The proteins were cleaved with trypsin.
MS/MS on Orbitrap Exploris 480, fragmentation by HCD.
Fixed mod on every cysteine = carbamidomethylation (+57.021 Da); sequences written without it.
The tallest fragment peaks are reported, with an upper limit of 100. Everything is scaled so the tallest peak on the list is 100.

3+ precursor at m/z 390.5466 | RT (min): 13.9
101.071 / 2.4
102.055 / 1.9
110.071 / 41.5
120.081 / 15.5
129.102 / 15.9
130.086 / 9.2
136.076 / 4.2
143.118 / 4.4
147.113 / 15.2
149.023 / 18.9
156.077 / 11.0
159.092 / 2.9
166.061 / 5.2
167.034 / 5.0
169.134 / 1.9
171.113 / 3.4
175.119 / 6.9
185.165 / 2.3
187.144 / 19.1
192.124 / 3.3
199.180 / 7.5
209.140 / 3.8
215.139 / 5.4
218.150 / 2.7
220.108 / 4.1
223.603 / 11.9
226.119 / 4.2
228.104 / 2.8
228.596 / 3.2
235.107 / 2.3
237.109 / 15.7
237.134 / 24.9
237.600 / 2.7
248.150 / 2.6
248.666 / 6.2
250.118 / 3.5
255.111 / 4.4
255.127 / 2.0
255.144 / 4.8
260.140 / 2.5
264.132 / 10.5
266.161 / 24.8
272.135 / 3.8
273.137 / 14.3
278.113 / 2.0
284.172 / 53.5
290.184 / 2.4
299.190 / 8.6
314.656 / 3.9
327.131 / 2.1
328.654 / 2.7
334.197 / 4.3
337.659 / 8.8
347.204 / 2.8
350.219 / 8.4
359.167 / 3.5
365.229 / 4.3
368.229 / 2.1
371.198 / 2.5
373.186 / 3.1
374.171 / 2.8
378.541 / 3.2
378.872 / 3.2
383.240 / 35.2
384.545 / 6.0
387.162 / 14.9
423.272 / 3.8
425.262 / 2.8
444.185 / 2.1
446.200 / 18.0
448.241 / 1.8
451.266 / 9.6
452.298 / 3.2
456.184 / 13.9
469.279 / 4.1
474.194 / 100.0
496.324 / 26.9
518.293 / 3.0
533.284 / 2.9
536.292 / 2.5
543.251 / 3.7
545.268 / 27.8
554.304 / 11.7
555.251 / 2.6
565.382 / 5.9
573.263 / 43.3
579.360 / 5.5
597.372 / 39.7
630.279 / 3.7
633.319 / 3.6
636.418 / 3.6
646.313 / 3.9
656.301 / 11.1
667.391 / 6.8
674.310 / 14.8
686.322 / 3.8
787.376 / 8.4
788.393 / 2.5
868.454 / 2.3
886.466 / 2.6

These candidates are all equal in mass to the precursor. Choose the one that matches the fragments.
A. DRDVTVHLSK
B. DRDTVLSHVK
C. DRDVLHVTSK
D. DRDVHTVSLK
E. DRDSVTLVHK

E, that is, DRDSVTLVHK. b and y ion matches: 3 for A, 5 for B, 3 for C, 3 for D and 16 for E.

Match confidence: firm, 99%
Peak assignments:
110.07	imm(H)
129.10	y1-H2O
130.09	y1-NH3
147.11	y1
187.14	TL-CO internal
192.12	y3++
209.14	VH-CO internal
215.14	TL internal
228.60	b4-H2O++
237.13	VH internal
237.60	b4++
248.67	y4++
255.11	b2-NH3
266.16	y2-H2O
272.14	b2
284.17	y2
290.18	y5-H2O++
299.19	y5++
328.65	b6-H2O++
337.66	b6++
350.22	LVH internal
359.17	a3
365.23	y3-H2O
383.24	y3
384.55	parent-H2O+++
387.16	b3
446.20	a4
451.27	TLVH internal
456.18	b4-H2O
474.19	b4
496.32	y4
545.27	a5
555.25	b5-H2O
573.26	b5
579.36	y5-H2O
597.37	y5
646.31	a6
656.30	b6-H2O
674.31	b6
868.45	b8-H2O
886.47	b8